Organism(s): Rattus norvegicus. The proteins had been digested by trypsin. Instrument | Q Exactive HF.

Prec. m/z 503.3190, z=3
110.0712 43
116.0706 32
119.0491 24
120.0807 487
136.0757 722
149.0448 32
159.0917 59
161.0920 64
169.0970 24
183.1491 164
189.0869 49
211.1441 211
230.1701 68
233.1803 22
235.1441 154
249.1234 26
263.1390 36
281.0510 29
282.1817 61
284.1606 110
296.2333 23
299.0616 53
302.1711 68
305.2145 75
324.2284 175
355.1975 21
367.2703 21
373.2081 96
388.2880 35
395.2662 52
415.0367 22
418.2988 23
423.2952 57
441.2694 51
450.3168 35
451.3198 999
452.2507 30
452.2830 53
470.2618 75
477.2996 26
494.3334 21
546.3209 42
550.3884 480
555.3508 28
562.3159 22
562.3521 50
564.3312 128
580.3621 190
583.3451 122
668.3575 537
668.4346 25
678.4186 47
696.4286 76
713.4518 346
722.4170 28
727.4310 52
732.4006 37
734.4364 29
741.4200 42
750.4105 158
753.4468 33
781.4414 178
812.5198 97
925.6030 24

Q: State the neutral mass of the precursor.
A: From (m/z − 1.00728) × 3 we get 1506.935 Da.

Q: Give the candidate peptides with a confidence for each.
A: {"TSLAPIIVYVK[+304.2071]": "99%"}

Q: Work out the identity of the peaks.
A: imm(Y) = 136.0757, a2 = 161.0920, internal-AP = 169.0970, internal-PI-CO = 183.1491, b2 = 189.0869, internal-PI = 211.1441, internal-VY-CO = 235.1441, internal-VY = 263.1390, internal-LAP = 282.1817, b3-H2O = 284.1606, b3 = 302.1711, cleaved tag = 305.2145, internal-PII = 324.2284, b4-H2O = 355.1975, b4 = 373.2081, internal-LAPI = 395.2662, internal-PIIV = 423.2952, y1 = 451.3198, b5-H2O = 452.2507, b5 = 470.2618, y2 = 550.3884, a6 = 555.3508, b6 = 583.3451, a7 = 668.4346, b7-H2O = 678.4186, b7 = 696.4286, y3 = 713.4518, y4 = 812.5198, y5 = 925.6030

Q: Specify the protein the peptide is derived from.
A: Voltage-dependent L-type calcium channel subunit beta-2 (Cacnb2, Q8VGC3), residues 383 to 393.